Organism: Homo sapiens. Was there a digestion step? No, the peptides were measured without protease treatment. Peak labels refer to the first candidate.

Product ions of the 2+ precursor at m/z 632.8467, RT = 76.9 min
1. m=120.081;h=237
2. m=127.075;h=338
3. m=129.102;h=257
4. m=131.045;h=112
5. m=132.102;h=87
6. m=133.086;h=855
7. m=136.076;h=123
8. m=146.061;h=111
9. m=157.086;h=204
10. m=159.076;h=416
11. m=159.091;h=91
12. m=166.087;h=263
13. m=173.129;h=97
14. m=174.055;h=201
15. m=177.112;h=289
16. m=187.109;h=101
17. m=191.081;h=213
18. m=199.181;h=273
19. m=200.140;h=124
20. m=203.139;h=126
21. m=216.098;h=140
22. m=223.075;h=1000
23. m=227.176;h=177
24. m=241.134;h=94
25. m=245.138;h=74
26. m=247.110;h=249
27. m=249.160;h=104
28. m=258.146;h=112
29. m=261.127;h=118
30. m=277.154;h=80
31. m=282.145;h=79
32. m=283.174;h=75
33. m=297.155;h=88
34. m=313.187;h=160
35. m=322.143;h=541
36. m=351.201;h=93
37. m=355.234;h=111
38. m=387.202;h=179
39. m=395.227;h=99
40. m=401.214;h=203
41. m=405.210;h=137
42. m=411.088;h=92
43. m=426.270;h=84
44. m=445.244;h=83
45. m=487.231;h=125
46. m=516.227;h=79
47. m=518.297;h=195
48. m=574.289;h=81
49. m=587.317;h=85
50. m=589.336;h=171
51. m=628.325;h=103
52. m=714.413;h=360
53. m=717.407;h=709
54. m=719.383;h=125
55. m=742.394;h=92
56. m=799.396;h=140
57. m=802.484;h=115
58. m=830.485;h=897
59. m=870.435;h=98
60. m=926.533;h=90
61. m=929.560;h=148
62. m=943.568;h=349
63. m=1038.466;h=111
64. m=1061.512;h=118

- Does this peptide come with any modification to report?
  Yes, it bears acetylation on the N-terminus and oxidation on M10.

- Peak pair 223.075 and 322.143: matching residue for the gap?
  Subtraction gives 99.068, which matches the residue mass of valine (V) (99.068).

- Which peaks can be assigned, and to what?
  imm. Y 136.076; y2-CH4SO 159.076; y2 223.075; y3-CH4SO 258.146; int. LAQ 313.187; y3 322.143; int. QII 355.234; b3-H2O 387.202; b3 405.210; int. LAQI 426.270; b4 518.297; b5 589.336; b6 717.407; a7 802.484; b7 830.485; b8-NH3 926.533; b8 943.568

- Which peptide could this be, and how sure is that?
  (ac)-AKYLAQIIVM(ox)G
Confidence: 0.99

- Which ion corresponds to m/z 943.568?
  The ion observed at m/z 943.568 is b8. It represents the first 8 residues (AKYLAQII), charge 1+.

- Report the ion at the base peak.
  m/z 223.075, ion y2, the last 2 residues (MG), charge 1+.